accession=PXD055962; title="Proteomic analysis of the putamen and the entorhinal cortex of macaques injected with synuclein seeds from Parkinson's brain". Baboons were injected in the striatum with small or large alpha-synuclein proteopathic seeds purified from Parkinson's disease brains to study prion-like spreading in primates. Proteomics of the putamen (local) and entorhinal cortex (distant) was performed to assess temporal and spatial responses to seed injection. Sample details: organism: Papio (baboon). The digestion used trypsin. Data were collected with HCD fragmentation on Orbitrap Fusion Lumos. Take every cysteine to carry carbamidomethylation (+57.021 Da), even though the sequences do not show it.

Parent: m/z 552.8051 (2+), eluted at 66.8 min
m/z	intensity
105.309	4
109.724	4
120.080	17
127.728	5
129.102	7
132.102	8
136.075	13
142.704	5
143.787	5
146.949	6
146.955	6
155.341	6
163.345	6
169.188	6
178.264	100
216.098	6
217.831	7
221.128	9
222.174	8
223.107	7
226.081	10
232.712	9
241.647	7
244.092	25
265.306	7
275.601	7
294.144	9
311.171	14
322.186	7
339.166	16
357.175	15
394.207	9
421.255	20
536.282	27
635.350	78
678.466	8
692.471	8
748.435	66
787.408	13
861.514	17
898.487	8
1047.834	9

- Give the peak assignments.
  imm F 120.080
a2 216.098
b2-H2O 226.081
b2 244.092
y2 322.186
b3-H2O 339.166
b3 357.175
y3 421.255
y4 536.282
y5 635.350
y6 748.435
y7 861.514

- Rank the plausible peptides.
  ENIIVDVFR (0.99)

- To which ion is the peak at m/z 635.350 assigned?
  The peak at m/z 635.350 is y5: the last 5 residues (VDVFR), charge 1+.

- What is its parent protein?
  Transmembrane protein 126A (TMEM126A, A0A096N341, Papio anubis), residues 11 to 19.

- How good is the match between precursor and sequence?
  The theoretical value, m/z 552.8060, yields a relative error of -1.7 ppm.

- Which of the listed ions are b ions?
  b2 and b3.